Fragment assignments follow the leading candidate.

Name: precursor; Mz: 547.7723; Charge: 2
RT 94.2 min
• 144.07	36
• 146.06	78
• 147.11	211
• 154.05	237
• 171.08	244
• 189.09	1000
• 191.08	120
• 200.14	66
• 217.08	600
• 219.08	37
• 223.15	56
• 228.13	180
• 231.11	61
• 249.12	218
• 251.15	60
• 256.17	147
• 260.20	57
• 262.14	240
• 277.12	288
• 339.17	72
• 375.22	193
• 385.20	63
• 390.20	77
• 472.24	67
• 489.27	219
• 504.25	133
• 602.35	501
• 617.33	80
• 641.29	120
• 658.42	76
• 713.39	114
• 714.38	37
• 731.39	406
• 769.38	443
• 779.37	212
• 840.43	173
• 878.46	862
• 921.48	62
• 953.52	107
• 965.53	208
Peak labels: 189.09 a2, 878.46 y7, 217.08 b2, 602.35 y5, 731.39 y6, 277.12 internal EF, 262.14 y2, 489.27 y4, 249.12 internal EF-CO, 147.11 y1, 375.22 y3, 228.13 internal LN, 504.25 internal FELN, 390.20 internal FEL, 472.24 y4-NH3, 200.14 internal LN-CO
Best match: SEFELNLDK
Match confidence: confident
PTMs: none
Theoretical neutral mass: 1093.5292 Da
Precursor error: +0.8 ppm
Matched intensity: 64%
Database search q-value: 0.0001
Protein's organism: Bdellovibrio bacteriovorus
Neutral mass: 1093.530 Da

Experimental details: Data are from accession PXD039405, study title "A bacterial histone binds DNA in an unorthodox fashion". Digestion: trypsin. The fragmentation method was HCD.